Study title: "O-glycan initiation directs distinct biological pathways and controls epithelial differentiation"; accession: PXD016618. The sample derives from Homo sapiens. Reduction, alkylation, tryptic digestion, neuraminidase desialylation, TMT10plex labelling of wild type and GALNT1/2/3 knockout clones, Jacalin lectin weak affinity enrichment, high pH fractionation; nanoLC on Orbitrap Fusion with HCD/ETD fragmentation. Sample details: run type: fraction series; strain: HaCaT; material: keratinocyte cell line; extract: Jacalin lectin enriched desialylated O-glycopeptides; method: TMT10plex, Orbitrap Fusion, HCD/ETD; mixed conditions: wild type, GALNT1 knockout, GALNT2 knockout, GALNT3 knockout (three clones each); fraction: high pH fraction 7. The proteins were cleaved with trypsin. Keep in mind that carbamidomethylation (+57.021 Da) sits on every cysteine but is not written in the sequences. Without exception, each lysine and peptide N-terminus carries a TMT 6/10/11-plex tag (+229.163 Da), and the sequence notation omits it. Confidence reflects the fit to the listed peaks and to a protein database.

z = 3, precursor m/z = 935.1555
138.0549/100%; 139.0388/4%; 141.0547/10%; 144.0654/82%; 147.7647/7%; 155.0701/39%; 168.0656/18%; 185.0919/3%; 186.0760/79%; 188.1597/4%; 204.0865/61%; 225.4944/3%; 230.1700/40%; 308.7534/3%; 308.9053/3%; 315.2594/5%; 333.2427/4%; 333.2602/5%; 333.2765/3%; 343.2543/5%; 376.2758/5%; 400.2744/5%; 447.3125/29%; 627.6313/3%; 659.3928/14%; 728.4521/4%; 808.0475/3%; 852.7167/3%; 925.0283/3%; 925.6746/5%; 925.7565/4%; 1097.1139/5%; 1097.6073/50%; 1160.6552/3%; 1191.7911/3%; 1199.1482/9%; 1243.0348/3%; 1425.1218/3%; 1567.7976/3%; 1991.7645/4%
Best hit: no reliable match
Observed mass: 2802.445 Da